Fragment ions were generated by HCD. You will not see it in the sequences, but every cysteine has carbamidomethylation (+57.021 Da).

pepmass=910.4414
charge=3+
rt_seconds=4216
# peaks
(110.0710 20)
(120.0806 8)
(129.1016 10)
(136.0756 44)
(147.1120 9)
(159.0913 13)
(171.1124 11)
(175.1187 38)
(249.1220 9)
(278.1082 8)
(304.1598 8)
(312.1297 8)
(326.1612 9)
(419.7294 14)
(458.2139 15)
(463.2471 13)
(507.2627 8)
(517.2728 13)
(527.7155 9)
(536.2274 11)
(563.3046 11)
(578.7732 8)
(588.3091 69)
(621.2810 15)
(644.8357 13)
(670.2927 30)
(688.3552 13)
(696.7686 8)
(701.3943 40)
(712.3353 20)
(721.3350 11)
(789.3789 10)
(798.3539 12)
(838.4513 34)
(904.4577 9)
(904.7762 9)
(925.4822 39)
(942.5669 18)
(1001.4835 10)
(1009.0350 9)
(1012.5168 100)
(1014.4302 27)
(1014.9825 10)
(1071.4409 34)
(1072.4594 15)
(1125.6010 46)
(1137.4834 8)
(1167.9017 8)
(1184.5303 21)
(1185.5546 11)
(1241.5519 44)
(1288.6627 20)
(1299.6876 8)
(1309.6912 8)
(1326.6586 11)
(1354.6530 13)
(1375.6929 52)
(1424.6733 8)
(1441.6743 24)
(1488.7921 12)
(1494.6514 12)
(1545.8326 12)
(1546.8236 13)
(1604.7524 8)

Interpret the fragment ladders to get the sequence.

A precursor at m/z 910.4414 with charge 3+ means a neutral mass of 2728.302 Da.

In the y series, reading runs from the C-terminus and begins at water plus a proton (19.018):
y1 175.1187: +156.1009 = R
y2 304.1598: +129.0411 = E
y4 517.2728: +213.1130 = perhaps G + R, or N + V (order unknown)
y5 588.3091: +71.0363 = A
y6 701.3943: +113.0852 = L/I
y7 838.4513: +137.0570 = H
y8 925.4822: +87.0309 = S
y9 1012.5168: +87.0346 = S
y10 1125.6010: +113.0842 = L/I
y11 1288.6627: +163.0617 = Y
y12 1375.6929: +87.0302 = S
y13 1488.7921: +113.0992 = L/I
Step from the final y ion to the whole peptide (MH+): 1240.52 = a gap, left open

b series, read from the N-terminus, starting from a proton (1.007):
b? 458.2139: +457.2066 = a gap, left open
b? 670.2927: +212.0788 = perhaps D + P (order unknown)
b? 798.3539: +128.0612 = Q
b? 1014.4302: +216.0763 = perhaps D + T, or E + S (order unknown)
b? 1071.4409: +57.0107 = G
b? 1184.5303: +113.0894 = L/I
b? 1241.5519: +57.0216 = G
b? 1354.6530: +113.1011 = L/I
b? 1441.6743: +87.0213 = S
b? 1604.7524: +163.0781 = Y

Reading, N- to C-terminus: [457.2066][212.0788]Q[216.0763]GLGLSYLSSHLA[213.1130]ER (unresolved stretches are given as masses). L stands for leucine or isoleucine, which have the same mass.

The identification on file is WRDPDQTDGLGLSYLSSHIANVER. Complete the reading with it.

Gap 457.2066 -> WRD (457.207)
Gap 212.0788 -> PD (212.080)
Gap 216.0763 -> TD (216.075)
Gap 213.1130 -> NV (213.111)
The whole peptide comes to 2728.321 Da, against 2728.302 measured.

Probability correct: 90%
Peak assignments: 110.0710 -> imm H | 136.0756 -> imm Y | 159.0913 -> imm W | 171.1124 -> internal GL | 175.1187 -> y(1) | 304.1598 -> y(2) | 312.1297 -> internal SSH | 326.1612 -> b(2)-NH3 | 419.7294 -> y(7)^2 | 458.2139 -> b(3) | 463.2471 -> y(8)^2 | 517.2728 -> y(4) | 527.7155 -> b(9)-NH3^2 | 536.2274 -> b(9)^2 | 563.3046 -> y(10)^2 | 588.3091 -> y(5) | 621.2810 -> b(11)^2 | 644.8357 -> y(11)^2 | 670.2927 -> b(5) | 688.3552 -> y(12)^2 | 701.3943 -> y(6) | 712.3353 -> b(13)-H2O^2 | 721.3350 -> b(13)^2 | 798.3539 -> b(6) | 838.4513 -> y(7) | 904.7762 -> precursor-NH3^3 | 925.4822 -> y(8) | 1012.5168 -> y(9) | 1014.4302 -> b(8) | 1014.9825 -> b(18)^2 | 1071.4409 -> b(9) | 1125.6010 -> y(10) | 1184.5303 -> b(10) | 1185.5546 -> y(22)-NH3^2 | 1241.5519 -> b(11) | 1288.6627 -> y(11) | 1354.6530 -> b(12) | 1375.6929 -> y(12) | 1441.6743 -> b(13) | 1488.7921 -> y(13) | 1604.7524 -> b(14)